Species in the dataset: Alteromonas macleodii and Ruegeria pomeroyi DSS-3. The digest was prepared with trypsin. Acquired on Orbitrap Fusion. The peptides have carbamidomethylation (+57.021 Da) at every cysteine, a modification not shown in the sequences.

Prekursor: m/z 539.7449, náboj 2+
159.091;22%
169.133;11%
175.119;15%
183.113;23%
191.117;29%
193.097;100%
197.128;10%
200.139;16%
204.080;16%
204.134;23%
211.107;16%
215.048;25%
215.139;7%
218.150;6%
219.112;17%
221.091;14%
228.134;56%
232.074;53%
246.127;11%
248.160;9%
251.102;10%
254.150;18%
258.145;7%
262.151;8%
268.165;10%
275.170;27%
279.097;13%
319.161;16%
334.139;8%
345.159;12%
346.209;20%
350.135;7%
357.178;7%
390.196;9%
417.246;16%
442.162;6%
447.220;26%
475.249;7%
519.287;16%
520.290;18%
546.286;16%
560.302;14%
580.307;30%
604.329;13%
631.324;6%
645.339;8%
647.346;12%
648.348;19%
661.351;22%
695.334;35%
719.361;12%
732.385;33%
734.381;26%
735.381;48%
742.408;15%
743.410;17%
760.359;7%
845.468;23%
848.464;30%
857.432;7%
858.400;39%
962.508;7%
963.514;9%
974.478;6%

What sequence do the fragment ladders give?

In neutral form, the 2+ precursor at m/z 539.7449 has a mass of 1077.475 Da.

y ladder, starting at 19.018 for water plus a proton, read from the C-terminus:
y2 218.150: +199.132 = tentatively A + K, order unknown
y3 275.170: +57.020 = G
y4 346.209: +71.039 = A
y5 417.246: +71.037 = A
y6 580.307: +163.061 = Y
y7 695.334: +115.027 = D
y8 858.400: +163.066 = Y
From the final y ion to the whole peptide (MH+): 220.08 = tentatively G + Y, order unknown

So far the sequence reads (220.08 Da)YDYAAG(199.132 Da), with masses in place of the unread parts.

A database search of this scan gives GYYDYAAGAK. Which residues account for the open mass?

The gap of 220.08 is GY, calculated 220.085.
The gap of 199.132 is AK, calculated 199.132.
Total: 1077.477 Da calculated, 1077.475 Da from the precursor.

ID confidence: 0.99
Fragment annotation: 193.097 is a2+ | 200.139 is y2-H2O+ | 218.150 is y2+ | 221.091 is b2+ | 258.145 is y3-NH3+ | 275.170 is y3+ | 346.209 is y4+ | 350.135 is int(DYA) | 417.246 is y5+ | 442.162 is int(YYD) | 580.307 is y6+ | 695.334 is y7+ | 858.400 is y8+
Looks chimeric with: FADPVAAEQK, 2+, precursor 538.28. Ions: 219.112 is b2+ | 334.139 is b3+ | 475.249 is y4+ | 546.286 is y5+ | 742.408 is y7+ | 857.432 is y8+